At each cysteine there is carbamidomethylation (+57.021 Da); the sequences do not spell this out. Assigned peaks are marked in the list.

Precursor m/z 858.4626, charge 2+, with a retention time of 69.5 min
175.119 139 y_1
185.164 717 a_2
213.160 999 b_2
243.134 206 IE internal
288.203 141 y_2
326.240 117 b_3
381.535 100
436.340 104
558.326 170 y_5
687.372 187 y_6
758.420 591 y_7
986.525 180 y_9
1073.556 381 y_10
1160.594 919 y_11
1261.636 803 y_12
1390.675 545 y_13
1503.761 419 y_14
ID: IVIETSSEVAEGNVIR, 99%
PTMs: none
Chemical formula: C73H126N20O27
Explained intensity: 97%
Backbone bonds with an ion: 11 of 15
Precursor neutral mass: 1714.911 Da

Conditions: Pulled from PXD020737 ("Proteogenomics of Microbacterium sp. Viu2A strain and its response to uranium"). In terms of species, the sample is from Microbacterium sp. Sample conditions: strain: Viu2A. Digestion: trypsin. The measurements were made on Q Exactive HF.